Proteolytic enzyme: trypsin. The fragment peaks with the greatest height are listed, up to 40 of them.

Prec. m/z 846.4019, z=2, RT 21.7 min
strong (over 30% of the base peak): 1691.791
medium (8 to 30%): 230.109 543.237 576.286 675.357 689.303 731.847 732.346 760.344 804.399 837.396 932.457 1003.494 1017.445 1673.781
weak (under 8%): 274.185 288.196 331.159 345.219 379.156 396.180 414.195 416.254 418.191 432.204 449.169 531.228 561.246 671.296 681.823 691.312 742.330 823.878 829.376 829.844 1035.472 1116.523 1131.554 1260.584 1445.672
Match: (cam)-TATTEQAQEVC(cam)AGIR
Confidence: likely, 65%
Lower-ranked matches: none in contention
Neutral mass: 1690.789 Da
Marked peaks: y3 345.219, y4 416.254, y5 576.286, y6 675.357, y7 804.399, y8 932.457, y9 1003.494, y10 1131.554, y11 1260.584, y13^2 731.847, b2 230.109, b3 331.159, b4 432.204, b5 561.246, b6 689.303, b7 760.344, b9 1017.445, b10 1116.523, y13-NH3 1445.672, b4-H2O 414.195, b5-H2O 543.237, b6-H2O 671.296, b7-H2O 742.330, a7 732.346, p-H2O^2 837.396, p 1691.791